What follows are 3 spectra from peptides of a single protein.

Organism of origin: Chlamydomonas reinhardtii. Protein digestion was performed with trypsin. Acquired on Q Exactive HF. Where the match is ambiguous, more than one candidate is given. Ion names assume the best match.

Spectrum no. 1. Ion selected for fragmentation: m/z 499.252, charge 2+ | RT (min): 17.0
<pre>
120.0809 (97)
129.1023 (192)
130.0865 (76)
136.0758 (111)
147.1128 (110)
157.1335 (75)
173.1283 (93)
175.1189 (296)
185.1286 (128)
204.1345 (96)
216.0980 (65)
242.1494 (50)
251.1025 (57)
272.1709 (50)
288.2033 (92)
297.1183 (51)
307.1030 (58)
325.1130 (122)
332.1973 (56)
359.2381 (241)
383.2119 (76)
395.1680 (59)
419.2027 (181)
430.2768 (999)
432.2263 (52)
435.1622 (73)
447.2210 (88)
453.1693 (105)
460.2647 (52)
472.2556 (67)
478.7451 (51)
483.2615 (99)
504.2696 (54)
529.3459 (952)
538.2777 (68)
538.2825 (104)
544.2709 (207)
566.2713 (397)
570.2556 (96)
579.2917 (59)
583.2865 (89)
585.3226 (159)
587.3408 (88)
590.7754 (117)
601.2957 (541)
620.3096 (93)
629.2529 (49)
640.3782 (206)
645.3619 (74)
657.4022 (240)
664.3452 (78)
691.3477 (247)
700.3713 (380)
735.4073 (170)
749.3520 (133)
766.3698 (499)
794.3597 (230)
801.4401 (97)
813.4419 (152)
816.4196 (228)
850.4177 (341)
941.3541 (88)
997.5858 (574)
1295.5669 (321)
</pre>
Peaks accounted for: y1 +K 147.1128, y2 +G 204.1345, y4 +PM 432.2263, y5 +F 579.2917, y6 +R 735.4073, y7 +D 850.4177, b3 +FDR 419.2027, b4 +F 566.2713, b6 +PM 794.3597, y1-H2O 129.1023, y1-NH3 130.0865, a4 538.2777, a6 766.3698, imm. F 120.0809
Hits:
1. FDRFPMGK (near certain, 99%)

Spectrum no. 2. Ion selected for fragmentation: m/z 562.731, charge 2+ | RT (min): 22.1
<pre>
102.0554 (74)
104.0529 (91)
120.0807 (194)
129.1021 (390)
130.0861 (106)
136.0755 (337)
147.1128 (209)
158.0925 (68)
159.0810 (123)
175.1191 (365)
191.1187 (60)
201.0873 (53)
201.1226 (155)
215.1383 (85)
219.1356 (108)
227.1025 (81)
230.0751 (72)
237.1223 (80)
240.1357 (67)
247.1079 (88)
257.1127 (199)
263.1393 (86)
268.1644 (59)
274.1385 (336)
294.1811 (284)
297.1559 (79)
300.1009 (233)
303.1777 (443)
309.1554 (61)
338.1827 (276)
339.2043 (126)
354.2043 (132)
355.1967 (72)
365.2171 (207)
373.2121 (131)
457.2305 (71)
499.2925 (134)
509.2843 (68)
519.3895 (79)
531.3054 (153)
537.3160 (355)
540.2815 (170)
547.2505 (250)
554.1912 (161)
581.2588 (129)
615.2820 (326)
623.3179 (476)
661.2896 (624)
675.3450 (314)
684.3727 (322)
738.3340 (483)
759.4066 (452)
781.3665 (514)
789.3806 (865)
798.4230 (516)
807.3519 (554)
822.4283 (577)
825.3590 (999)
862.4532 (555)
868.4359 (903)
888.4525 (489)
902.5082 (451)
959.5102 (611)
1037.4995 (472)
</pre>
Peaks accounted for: y1 +K 147.1128, y2 +F 294.1811, y3 +A 365.2171, y6 +DEE 738.3340, y7 +S 825.3590, b3 +[-17.0265]-QGM 300.1009, y1-H2O 129.1021, y1-NH3 130.0861, y7-H2O 807.3519, imm. E 102.0554, imm. M 104.0529, imm. F 120.0807
Hits:
1. [-17.0265]-QGMSDEEAFK (near certain, 99%)

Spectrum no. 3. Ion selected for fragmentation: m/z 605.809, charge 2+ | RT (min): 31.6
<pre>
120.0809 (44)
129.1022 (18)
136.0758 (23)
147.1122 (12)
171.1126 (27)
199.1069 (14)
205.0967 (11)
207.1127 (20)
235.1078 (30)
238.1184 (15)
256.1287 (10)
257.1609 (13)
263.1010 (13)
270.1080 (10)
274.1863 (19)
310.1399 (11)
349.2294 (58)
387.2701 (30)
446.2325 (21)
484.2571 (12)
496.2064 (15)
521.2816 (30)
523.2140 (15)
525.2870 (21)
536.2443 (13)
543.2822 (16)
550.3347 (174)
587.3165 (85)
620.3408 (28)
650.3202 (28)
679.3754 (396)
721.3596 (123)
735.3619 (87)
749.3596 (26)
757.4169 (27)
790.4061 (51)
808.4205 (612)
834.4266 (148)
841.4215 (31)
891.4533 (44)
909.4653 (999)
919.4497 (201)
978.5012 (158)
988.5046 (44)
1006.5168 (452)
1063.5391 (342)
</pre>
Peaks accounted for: y2 +VR 274.1863, y3 +I 387.2701, y4 +Y 550.3347, y5 +E 679.3754, y6 +E 808.4205, y7 +T 909.4653, y8 +P 1006.5168, y9 +G 1063.5391, b2 +FG 205.0967, y2-NH3 257.1609, y6-H2O 790.4061, y7-H2O 891.4533, y7-H2O(2+) 446.2325, y8-H2O 988.5046, internal-PT-CO 171.1126, internal-PT 199.1069, internal-GPT-H2O 238.1184, internal-GPT 256.1287, imm. F 120.0809, imm. Y 136.0758
Hits:
1. FGPTEEYIVR (near certain, 99%)

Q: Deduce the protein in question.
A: Acetohydroxy-acid reductoisomerase (CHLRE_10g434750v5, A8IAT4).

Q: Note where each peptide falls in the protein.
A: FGPTEEYIVR (56-65), QGMSDEEAFK (297-306), FDRFPMGK (378-385).

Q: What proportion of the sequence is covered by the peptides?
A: That is 28 of 555 residues, so 5%.